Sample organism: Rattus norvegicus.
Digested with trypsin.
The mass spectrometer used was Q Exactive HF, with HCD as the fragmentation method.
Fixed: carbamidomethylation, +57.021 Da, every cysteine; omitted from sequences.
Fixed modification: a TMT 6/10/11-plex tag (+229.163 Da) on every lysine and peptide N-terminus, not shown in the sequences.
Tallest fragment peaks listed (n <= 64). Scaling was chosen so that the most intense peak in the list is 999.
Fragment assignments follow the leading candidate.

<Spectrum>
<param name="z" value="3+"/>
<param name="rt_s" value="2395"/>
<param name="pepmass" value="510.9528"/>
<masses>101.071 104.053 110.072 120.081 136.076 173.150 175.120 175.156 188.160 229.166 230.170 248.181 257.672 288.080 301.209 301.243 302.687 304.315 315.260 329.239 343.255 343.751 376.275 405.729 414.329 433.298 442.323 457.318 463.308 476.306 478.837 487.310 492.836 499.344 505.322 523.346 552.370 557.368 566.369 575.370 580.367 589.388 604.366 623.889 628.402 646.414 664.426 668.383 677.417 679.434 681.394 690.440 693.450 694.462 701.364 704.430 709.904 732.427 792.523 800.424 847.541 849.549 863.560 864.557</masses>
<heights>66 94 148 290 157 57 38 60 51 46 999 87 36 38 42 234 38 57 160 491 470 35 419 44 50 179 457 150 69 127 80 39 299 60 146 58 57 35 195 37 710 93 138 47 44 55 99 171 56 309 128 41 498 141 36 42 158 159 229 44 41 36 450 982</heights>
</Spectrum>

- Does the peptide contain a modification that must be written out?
  Negative.

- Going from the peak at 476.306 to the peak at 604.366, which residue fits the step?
  The gap comes to 128.060. The residue that fits is glutamine (Q), residue mass 128.059.

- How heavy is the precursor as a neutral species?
  Computed: 1529.837 Da. Method: (m/z − 1.00728) × 3.

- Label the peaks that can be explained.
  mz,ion
376.275,y(1)
505.322,y(2)
668.383,y(3)
329.239,b(1)
476.306,b(2)
604.366,b(3)
732.427,b(4)
487.310,y(2)-18
301.243,a(1)
704.430,a(4)
101.071,Imm-Q
104.053,Imm-M
120.081,Imm-F
136.076,Imm-Y
230.170,tag ion

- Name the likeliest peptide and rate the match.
  VFQQMYEK (prob. 99%)

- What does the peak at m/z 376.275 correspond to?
  That's y(1) at m/z 376.275, in other words the last residue (K), charge 1+.

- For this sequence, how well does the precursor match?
  Calculated m/z 510.9512 implies an error of +3.1 ppm.